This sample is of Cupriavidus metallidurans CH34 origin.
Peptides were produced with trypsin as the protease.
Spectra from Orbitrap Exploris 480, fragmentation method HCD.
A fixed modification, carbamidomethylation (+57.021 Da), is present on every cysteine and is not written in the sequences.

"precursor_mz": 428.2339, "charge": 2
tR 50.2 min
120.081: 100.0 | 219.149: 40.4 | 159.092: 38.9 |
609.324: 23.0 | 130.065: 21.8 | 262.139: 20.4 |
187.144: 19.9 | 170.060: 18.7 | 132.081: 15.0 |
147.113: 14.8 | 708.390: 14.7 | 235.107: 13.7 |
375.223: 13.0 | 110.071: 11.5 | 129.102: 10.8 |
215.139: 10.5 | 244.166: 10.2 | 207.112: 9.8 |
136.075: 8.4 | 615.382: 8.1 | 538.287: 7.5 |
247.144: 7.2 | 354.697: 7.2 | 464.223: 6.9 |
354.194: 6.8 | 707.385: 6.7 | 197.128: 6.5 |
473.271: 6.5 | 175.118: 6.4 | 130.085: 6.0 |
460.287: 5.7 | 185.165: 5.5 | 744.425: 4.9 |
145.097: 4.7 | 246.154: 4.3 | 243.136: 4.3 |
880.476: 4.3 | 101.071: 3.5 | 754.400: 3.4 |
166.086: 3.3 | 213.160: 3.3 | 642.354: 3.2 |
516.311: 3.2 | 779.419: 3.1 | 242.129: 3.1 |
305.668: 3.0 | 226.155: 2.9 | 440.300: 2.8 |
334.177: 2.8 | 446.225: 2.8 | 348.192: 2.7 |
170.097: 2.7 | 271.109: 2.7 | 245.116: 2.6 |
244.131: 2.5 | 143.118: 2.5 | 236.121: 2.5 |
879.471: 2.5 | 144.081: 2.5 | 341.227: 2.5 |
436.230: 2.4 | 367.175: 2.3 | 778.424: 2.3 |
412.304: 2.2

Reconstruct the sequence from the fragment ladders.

The 2+ precursor ion, m/z 428.2339, has neutral mass 854.453 Da.

y series from the C-terminal end, starting value H2O + H+ (19.018):
y1 147.113: +128.095 = K
y2 262.139: +115.026 = D
y3 375.223: +113.084 = L/I
y4 538.287: +163.064 = Y
y5 609.324: +71.037 = A
y6 708.390: +99.066 = V
Subtracting the last y ion from MH+: 147.07 = F

FVAYLDK matches; calculated mass 854.454 Da. The steps do not tell L from I, so the letters chosen there are not shown by the ladders.

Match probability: 99%
Interpreted peaks: 120.081 = imm(F), 129.102 = y1-H2O, 130.085 = y1-NH3, 136.075 = imm(Y), 147.113 = y1, 207.112 = AY-CO internal, 219.149 = a2, 235.107 = AY internal, 244.131 = y2-H2O, 245.116 = y2-NH3, 247.144 = b2, 262.139 = y2, 334.177 = VAY internal, 348.192 = AYL internal, 354.697 = y6++, 375.223 = y3, 538.287 = y4, 609.324 = y5, 708.390 = y6